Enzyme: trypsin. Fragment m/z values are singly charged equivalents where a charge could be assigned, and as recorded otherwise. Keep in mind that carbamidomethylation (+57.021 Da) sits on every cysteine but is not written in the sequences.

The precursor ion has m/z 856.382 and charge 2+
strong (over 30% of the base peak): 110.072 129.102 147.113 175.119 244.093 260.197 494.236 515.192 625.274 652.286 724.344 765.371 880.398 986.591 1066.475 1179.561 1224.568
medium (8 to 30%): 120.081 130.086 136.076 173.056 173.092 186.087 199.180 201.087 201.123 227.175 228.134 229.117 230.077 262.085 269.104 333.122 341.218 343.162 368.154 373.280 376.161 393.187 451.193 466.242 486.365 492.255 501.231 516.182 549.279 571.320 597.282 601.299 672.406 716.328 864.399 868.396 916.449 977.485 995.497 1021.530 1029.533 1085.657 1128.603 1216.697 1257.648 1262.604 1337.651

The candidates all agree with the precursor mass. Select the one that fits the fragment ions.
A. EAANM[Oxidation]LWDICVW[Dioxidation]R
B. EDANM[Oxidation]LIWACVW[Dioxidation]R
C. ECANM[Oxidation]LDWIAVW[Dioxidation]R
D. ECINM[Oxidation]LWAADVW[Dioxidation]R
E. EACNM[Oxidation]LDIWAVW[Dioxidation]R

A

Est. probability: 90%
Interpreted peaks:
mz,ion
173.09,a2
175.12,y1
201.09,b2
333.12,internal ANM[Oxidation]
368.15,b4-H2O
376.16,y2-NH3
393.19,y2
492.26,y3
515.19,b5-H2O
652.29,y4
765.37,y5
880.40,y6
1066.48,y7
1179.56,y8
1262.60,y9-CH4SO